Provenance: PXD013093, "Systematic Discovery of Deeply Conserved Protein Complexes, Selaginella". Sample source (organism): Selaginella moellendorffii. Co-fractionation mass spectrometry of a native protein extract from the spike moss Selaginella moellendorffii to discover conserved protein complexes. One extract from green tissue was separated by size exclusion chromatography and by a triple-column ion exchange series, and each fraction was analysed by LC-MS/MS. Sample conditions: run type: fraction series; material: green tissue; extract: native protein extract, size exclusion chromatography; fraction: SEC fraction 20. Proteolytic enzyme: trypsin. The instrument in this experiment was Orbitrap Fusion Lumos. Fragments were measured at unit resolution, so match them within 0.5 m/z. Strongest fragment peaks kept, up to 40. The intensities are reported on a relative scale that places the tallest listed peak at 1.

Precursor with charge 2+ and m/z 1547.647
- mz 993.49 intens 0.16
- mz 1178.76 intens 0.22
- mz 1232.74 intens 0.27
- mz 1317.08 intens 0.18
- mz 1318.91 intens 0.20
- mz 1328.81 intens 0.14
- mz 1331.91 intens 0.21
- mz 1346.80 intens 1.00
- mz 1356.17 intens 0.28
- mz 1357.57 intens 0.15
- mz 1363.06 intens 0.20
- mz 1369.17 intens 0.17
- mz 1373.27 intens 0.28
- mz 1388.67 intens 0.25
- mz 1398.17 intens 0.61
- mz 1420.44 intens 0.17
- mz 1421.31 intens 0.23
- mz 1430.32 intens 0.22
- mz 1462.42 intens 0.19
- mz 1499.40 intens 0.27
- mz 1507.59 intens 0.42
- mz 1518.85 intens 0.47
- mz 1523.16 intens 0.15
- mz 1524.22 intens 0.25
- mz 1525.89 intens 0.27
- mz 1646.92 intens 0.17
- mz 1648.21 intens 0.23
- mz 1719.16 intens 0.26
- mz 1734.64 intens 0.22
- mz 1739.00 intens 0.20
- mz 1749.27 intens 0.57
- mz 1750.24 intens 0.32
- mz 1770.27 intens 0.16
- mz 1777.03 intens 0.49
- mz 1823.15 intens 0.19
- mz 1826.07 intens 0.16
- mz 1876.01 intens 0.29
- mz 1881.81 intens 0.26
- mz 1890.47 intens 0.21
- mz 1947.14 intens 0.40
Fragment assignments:
* 1178.76 = y11
* 1346.80 = y13
* 1518.85 = y15
* 1777.03 = y17
* 1876.01 = y18
* 1947.14 = y19
* 1318.91 = b14
* 1328.81 = y13-H2O
Peptide call: NADPFSASEGTAAVEEGDPANGSEEAEEEGK (60%)